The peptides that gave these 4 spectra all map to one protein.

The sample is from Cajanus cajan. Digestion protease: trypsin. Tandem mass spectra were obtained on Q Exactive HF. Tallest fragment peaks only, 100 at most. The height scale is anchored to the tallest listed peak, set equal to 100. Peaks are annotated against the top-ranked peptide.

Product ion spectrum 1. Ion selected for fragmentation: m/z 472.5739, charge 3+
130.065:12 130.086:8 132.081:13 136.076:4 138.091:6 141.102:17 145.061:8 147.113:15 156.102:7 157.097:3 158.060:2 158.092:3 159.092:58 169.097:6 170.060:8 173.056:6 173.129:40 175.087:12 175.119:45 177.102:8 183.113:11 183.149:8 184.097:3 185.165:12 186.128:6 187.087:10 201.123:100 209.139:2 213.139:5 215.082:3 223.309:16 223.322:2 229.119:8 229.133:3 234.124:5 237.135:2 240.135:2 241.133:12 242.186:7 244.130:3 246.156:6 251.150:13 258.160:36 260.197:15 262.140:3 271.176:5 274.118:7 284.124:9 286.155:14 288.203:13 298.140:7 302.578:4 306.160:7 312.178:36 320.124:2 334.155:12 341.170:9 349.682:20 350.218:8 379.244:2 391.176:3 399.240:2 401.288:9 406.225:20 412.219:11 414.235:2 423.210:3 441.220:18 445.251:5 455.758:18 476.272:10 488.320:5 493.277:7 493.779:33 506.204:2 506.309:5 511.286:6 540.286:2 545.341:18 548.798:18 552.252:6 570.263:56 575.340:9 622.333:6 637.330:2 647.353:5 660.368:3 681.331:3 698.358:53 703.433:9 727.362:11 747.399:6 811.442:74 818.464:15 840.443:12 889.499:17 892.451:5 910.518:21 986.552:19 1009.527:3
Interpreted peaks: 175.12 = y1, 312.18 = y2, 441.22 = y3, 570.26 = y4, 698.36 = y5, 349.68 = y5++, 811.44 = y6, 406.23 = y6++, 910.52 = y7, 455.76 = y7++, 548.80 = y8++, 622.33 = y9++, 173.06 = b2, 320.12 = b3, 506.20 = b4, 158.09 = y1-NH3, 423.21 = y3-H2O, 552.25 = y4-H2O, 681.33 = y5-NH3, 341.17 = y5-NH3++, 540.29 = y8-NH3++, 145.06 = a2, 391.18 = int. GFW, 399.24 = int. WVL, 159.09 = immonium W
Peptide matches:
- DGFWVLKEEHR	0.99

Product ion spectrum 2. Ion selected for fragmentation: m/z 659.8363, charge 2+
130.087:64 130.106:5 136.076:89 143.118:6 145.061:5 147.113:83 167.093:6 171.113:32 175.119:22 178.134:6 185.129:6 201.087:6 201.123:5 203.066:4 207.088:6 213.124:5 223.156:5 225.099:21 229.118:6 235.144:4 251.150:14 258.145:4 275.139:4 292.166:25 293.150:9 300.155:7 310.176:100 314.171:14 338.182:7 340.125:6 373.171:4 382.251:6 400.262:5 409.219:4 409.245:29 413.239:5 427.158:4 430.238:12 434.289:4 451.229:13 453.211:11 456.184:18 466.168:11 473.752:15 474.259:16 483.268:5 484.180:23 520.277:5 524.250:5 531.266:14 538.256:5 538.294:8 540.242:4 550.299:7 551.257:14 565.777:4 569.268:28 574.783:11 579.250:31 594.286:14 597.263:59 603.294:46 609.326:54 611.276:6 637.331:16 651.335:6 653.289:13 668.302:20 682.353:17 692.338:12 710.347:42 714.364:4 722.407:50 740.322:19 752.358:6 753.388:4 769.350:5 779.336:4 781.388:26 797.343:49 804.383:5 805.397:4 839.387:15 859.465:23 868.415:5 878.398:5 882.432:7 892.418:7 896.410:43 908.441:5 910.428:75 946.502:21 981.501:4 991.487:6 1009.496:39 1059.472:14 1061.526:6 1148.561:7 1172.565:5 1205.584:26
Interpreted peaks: 147.11 = y1, 310.18 = y2, 409.25 = y3, 609.33 = y5, 722.41 = y6, 859.47 = y7, 430.24 = y7++, 946.50 = y8, 473.75 = y8++, 1061.53 = y9, 531.27 = y9++, 1148.56 = y10, 574.78 = y10++, 1205.58 = y11, 603.29 = y11++, 171.11 = b2, 258.15 = b3, 373.17 = b4, 597.26 = b6, 710.35 = b7, 781.39 = b8, 910.43 = b9, 1009.50 = b10, 1172.57 = b11, 130.09 = y1-NH3, 292.17 = y2-H2O, 293.15 = y2-NH3, 520.28 = y4-H2O, 565.78 = y10-H2O++, 594.29 = y11-H2O++, 579.25 = b6-H2O, 692.34 = b7-H2O, 892.42 = b9-H2O, 991.49 = b10-H2O, 143.12 = a2, 569.27 = a6, 682.35 = a7, 753.39 = a8, 882.43 = a9, 981.50 = a10, 145.06 = int. GS, 185.13 = int. LA, 201.09 = int. AE, 201.12 = int. EV-CO, 203.07 = int. SD, 207.09 = int. SH-H2O, 223.16 = int. HL-CO, 225.10 = int. SH, 229.12 = int. EV, 251.15 = int. HL, 300.16 = int. AEV, 314.17 = int. LAE, 338.18 = int. SHL, 340.13 = int. DSH, 409.22 = int. SHLA, 413.24 = int. LAEV, 427.16 = int. SDSH, 451.23 = int. HLAE, 453.21 = int. DSHL, 136.08 = immonium Y
Peptide matches:
- IGSDSHLAEVYK	0.99

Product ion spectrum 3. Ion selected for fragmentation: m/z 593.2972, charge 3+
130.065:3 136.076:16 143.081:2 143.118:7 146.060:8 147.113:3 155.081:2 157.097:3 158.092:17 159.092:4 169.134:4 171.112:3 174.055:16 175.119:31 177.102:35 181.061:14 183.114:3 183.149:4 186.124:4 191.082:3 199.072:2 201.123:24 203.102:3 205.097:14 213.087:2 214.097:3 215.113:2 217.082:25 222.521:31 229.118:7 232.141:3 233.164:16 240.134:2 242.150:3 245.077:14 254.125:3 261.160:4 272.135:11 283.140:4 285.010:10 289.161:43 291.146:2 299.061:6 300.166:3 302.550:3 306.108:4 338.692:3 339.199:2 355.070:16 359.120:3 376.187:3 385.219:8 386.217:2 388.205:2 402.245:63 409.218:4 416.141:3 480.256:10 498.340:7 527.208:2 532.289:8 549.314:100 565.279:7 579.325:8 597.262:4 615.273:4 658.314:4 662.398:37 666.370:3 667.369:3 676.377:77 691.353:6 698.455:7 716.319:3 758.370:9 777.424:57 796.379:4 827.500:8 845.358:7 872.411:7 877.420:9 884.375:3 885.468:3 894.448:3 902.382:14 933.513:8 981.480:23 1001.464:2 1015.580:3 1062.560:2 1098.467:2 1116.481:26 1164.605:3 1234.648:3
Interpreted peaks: 175.12 = y1, 232.14 = y2, 289.16 = y3, 402.25 = y4, 549.31 = y5, 662.40 = y6, 777.42 = y7, 933.51 = y9, 1062.56 = y10, 1234.65 = y12, 245.08 = b2, 359.12 = b3, 416.14 = b4, 615.27 = b6, 716.32 = b7, 845.36 = b8, 902.38 = b9, 1116.48 = b11, 158.09 = y1-NH3, 215.11 = y2-NH3, 272.14 = y3-NH3, 385.22 = y4-NH3, 532.29 = y5-NH3, 527.21 = b5-NH3, 597.26 = b6-H2O, 884.38 = b9-H2O, 1098.47 = b11-H2O, 217.08 = a2, 143.12 = int. LG-CO, 157.10 = int. GV, 171.11 = int. LG, 186.12 = int. GK, 201.12 = int. DI-CO, 229.12 = int. DI, 233.16 = int. IF-CO, 261.16 = int. IF, 300.17 = int. NGK, 376.19 = int. DIF
Peptide matches:
- DENGKATEGVDIFLGGR	0.99

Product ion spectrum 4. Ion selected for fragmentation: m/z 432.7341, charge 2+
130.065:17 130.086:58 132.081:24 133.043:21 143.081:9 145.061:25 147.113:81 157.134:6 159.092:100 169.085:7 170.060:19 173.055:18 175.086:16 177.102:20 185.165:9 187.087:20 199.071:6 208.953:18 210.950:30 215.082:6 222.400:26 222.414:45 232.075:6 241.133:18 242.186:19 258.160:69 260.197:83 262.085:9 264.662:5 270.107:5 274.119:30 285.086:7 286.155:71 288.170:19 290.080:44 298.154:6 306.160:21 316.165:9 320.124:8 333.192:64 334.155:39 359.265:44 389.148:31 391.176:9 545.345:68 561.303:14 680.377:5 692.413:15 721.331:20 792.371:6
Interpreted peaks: 147.11 = y1, 260.20 = y2, 359.27 = y3, 545.35 = y4, 692.41 = y5, 173.06 = b2, 320.12 = b3, 130.09 = y1-NH3, 242.19 = y2-H2O, 264.66 = y4-NH3++, 145.06 = a2, 391.18 = int. GFW, 159.09 = immonium W
Peptide matches:
- DGFWVLK	0.99

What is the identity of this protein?
Ferredoxin--nitrite reductase, chloroplastic (KK1_046628, A0A151UD23).

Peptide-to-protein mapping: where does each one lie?
DGFWVLK (49-55), DGFWVLKEEHR (49-59), DENGKATEGVDIFLGGR (520-536), IGSDSHLAEVYK (537-548).

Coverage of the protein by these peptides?
40 of 580 amino acid residues (7%).